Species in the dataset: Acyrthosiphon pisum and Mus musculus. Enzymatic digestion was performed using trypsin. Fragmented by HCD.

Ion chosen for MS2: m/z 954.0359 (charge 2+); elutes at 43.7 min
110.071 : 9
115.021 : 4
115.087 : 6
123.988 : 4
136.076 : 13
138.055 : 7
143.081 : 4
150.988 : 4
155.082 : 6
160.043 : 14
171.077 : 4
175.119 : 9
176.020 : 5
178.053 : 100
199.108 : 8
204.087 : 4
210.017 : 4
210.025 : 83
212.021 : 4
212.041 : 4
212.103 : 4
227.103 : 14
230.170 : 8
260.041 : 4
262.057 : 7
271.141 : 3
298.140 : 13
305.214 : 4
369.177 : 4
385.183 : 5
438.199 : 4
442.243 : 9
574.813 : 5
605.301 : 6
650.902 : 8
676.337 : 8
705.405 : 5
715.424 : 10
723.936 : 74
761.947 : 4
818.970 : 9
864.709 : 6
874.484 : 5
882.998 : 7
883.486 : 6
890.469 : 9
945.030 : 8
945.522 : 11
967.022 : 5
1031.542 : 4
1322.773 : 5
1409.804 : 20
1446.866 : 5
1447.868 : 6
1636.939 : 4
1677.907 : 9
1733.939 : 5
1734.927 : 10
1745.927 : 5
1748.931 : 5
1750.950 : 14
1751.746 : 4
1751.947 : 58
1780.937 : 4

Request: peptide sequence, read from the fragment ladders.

The precursor sits at m/z 954.0359 with charge 2+, so the neutral mass is 1906.057 Da.

y ions, from the C-terminus, starting at water plus a proton (19.018):
y1 175.119: +156.101 = R
y 605.301: +430.182 = an open gap
y 676.337: +71.036 = A
y 890.469: +214.132 = maybe L/I + T; order not shown
y 1322.773: +432.304 = K(+304.21)
y 1409.804: +87.031 = S
y 1636.939: +227.135 = maybe A + R, or L/I + N, or Q + V; order not shown
Last y -> MH+ (whole peptide): 270.13 = maybe N + R; order not shown

b fragments, read from the N-terminus, starting with one proton (1.007):
b2 143.081: +142.074 = tentatively A + A
b3 271.141: +128.060 = Q
b4 385.183: +114.042 = N

Given the precursor mass, the b ion at 385.183 and the y ion at 1409.804 break bonds that are 113.08 apart: L/I

Partial sequence: (142.074 Da)QNLSK(+304.21)(214.132 Da)A(430.182 Da)R. L is written for L/I.

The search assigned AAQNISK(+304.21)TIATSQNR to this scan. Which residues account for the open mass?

- AA: calculated 142.074, observed 142.074
- TI: calculated 214.132, observed 214.132
- TSQN: calculated 430.181, observed 430.182
Total: 1906.056 Da calculated, 1906.057 Da from the precursor.

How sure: 99%
Peak annotations:
  115.087 a2
  143.081 b2
  175.119 y1
  271.141 b3
  305.214 cleaved tag
  385.183 b4
  605.301 y5
  676.337 y6
  705.405 y10(2+)
  761.947 y11(2+)
  818.970 y12(2+)
  874.484 y13-NH3(2+)
  882.998 y13(2+)
  890.469 y8
  945.030 parent-H2O(2+)
  945.522 parent-NH3(2+)
  1322.773 y9
  1409.804 y10
  1636.939 y12